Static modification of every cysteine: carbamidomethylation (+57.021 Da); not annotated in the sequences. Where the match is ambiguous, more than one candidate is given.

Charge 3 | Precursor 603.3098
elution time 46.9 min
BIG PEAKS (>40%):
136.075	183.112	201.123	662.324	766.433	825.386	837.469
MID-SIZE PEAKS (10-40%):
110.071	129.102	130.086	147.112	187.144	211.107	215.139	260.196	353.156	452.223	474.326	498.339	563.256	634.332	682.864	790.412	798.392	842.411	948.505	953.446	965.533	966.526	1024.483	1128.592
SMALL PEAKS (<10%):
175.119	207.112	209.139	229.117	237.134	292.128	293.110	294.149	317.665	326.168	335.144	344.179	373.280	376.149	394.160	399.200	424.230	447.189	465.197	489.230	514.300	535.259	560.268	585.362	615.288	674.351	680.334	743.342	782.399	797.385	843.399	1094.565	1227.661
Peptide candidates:
  EVSQHVYQAYETILK 99%
Elemental formula: C82H126N20O26
Calculated monoisotopic mass: 1806.9152 Da
Intensity explained: 79%
Bond coverage: 11 of 14
Source protein: AP-1 complex subunit beta-1 (AP1B1, Q10567)
Protein's organism: Homo sapiens
Observed mass: 1806.908 Da
Stretches of unproven order: E1-V2, S3-Q4, Y10-E11
Annotated peaks: 136.075 = Y immonium, 662.324 = b6-H2O, 201.123 = a2, 837.469 = y7, 766.433 = y6, 825.386 = b7-H2O, 563.256 = b5-H2O, 474.326 = y4, 187.144 = y3^2, 260.196 = y2, 953.446 = b8-H2O, 353.156 = internal SQH, 790.412 = y13^2, 129.102 = y1-H2O, 147.112 = y1, 452.223 = internal VSQH, 1024.483 = b9-H2O, 110.071 = H immonium, 211.107 = b2-H2O, 948.505 = y8-NH3, 215.139 = internal TI, 1128.592 = y9, 682.864 = y11^2, 965.533 = y8, 130.086 = y1-NH3, 373.280 = y3, 237.134 = internal HV, 376.149 = internal YET-H2O, 326.168 = internal ETI-H2O, 344.179 = internal ETI, 229.117 = b2, 293.110 = internal YE, 1227.661 = y10, 394.160 = internal YET, 843.399 = b7, 209.139 = internal HV-CO, 585.362 = y5-H2O, 335.144 = internal SQH-H2O, 680.334 = b6, 292.128 = internal YQ, 465.197 = internal AYET, 674.351 = y11-NH3^2

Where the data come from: Sample origin: Homo sapiens. The spectra were recorded with HCD fragmentation.